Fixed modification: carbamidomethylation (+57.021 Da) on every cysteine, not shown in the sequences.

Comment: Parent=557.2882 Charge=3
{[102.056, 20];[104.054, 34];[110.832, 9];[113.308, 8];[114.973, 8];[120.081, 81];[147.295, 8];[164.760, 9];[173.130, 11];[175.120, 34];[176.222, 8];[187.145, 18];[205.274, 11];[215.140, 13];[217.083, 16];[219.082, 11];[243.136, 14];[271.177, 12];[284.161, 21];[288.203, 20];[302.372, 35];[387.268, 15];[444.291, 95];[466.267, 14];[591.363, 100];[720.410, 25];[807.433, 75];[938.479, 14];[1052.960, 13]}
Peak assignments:
imm. E: 102.056
imm. M: 104.054
imm. F: 120.081
a2: 173.130
y1: 175.120
internal TL-28: 187.145
internal TL: 215.140
internal SE: 217.083
internal SM: 219.082
internal LE: 243.136
y2-17: 271.177
b3-18: 284.161
y2: 288.203
y3: 387.268
y4: 444.291
y5: 591.363
y6: 720.410
y7: 807.433
y8: 938.479
Possible identities:
#1 LSTLETSMSEFGVIR: 0.99
Monoisotopic mass: 1668.8393 Da
Error: +2.1 ppm
Cleavages seen: 8 of 14
Precursor neutral mass: 1668.843 Da

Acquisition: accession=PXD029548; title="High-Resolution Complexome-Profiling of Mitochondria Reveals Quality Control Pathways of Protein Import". Sample: Saccharomyces cerevisiae. Proteolysis: trypsin. Run on Orbitrap Exploris 480.